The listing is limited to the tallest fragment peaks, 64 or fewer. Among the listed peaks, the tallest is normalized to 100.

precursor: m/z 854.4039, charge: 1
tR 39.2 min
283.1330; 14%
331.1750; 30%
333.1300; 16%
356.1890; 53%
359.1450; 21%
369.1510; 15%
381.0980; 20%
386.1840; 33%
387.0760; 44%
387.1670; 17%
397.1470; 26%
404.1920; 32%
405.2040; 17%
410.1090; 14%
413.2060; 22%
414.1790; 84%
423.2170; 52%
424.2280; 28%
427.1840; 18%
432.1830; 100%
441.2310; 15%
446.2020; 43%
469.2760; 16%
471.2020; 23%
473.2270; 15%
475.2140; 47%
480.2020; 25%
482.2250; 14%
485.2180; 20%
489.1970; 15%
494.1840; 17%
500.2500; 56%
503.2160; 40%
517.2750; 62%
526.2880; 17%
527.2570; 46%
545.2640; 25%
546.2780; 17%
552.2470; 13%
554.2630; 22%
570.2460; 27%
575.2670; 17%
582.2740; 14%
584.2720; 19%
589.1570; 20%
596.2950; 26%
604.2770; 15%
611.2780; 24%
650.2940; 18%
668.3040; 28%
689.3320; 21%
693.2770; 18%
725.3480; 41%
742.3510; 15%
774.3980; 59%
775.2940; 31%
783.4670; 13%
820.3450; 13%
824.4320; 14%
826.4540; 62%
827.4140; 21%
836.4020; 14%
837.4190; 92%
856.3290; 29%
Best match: SVGGMIGSF
Certainty: secure, 99%
Mods: none
Molecular formula: C37H59N9O12S
Calculated monoisotopic mass: 853.4004 Da
Precursor error: -4.4 ppm
Matched intensity: 33%
Backbone bonds with an ion: 6 of 8
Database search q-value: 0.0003
Precursor neutral mass: 853.397 Da
Identified fragments: b4-H2O = 283.1330 | a5 = 404.1920 | y4-H2O = 405.2040 | b5-H2O = 414.1790 | y4 = 423.2170 | y4 M+1 = 424.2280 | b5 = 432.1830 | a6 = 517.2750 | b6-H2O = 527.2570 | b6 = 545.2640 | y5 = 554.2630 | b7-H2O = 584.2720 | y6 = 611.2780 | y7-H2O = 650.2940 | y7 = 668.3040 | b8 = 689.3320 | precursor-H2O = 836.4020

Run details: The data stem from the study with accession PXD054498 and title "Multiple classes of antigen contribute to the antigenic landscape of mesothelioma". Organism of origin: Homo sapiens. The sample: material: pleural effusion cells; clinical group: epithelioid malignant pleural mesothelioma; extract: HLA class I peptides (W6/32 immunoprecipitation). No protease digestion was performed before the peptides were measured. Analysis was carried out on Bruker Daltonics timsTOF series.